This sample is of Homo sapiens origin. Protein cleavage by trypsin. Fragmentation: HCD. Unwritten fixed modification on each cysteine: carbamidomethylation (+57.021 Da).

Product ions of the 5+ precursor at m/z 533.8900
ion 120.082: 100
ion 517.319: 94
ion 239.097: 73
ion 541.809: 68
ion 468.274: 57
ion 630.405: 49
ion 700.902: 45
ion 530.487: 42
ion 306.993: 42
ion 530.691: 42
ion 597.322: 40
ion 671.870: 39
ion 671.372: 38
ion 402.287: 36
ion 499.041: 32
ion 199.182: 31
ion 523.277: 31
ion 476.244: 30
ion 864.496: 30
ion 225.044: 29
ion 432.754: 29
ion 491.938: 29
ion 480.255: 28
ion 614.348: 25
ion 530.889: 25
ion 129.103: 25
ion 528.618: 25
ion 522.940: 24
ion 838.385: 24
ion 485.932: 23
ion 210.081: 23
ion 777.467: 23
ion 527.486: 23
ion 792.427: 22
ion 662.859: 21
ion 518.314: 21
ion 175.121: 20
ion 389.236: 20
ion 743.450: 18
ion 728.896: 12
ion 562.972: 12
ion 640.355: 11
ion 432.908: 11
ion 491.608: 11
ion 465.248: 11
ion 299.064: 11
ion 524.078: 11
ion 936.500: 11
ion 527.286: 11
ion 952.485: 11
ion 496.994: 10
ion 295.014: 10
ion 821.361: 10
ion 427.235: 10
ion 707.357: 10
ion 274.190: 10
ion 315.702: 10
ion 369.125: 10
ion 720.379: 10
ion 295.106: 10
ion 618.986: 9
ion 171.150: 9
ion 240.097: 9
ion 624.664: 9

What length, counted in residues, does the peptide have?
Residue count: 22.

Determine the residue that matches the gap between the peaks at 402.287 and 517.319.
Between the peaks lies a gap of 115.032, matching aspartate (D), for which the residue mass is 115.027.

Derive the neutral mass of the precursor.
Neutral mass: 2664.414 Da; formula: (m/z − 1.00728) × 5.

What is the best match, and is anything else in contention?
#1 SREREQIKSLNNQFASFIDKVR, probability 90%

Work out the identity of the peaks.
- F immonium, 120.082
- y1+, 175.121
- y2+, 274.190
- y5++, 315.702
- y6++, 389.236
- y3+, 402.287
- y7++, 432.754
- y8++, 468.274
- y12+++, 480.255
- b12+++, 485.932
- y4+, 517.319
- b13+++, 528.618
- prec-NH3^5, 530.487
- prec-NH3^5 iso1, 530.691
- prec-NH3^5 iso2, 530.889
- y9++, 541.809
- y10-NH3++, 597.322
- b10++, 614.348
- y5+, 630.405
- y11++, 662.859
- b11++, 671.372
- b11++ iso1, 671.870
- y6+, 777.467
- b13++, 792.427
- y7+, 864.496

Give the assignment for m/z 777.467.
m/z 777.467 corresponds to y6+, i.e. the last 6 residues (FIDKVR), charge 1+.

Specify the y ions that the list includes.
y1, y2, y3, y4, y5, y6, y7, y8, y9, y11 and y12.